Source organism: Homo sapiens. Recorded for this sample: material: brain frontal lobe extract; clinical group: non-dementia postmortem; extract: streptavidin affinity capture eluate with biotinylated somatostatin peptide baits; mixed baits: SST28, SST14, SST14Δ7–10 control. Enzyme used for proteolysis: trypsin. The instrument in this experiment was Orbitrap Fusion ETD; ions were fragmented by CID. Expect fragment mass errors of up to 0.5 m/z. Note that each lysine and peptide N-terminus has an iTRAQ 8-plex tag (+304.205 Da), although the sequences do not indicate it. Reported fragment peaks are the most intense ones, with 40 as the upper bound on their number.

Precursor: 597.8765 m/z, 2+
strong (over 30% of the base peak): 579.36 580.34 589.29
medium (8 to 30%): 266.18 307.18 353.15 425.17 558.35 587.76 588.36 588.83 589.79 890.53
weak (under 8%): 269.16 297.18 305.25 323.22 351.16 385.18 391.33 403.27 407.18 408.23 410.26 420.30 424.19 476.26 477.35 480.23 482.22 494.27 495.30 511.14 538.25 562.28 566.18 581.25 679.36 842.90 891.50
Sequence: GLLLFTAR
Estimated confidence: very likely
Modifications: only the fixed ones; Elemental formula: C49[13C]7H95N14[15N]O13; Cleavages seen: 2 of 7; Protein's organism: Homo sapiens; Stretches of unproven order: G1-L3, F5-R8
Fragment assignments: 589.29 is precursor-H2O(2+); 588.36 is b3; 476.26 is y4-H2O; 494.27 is y4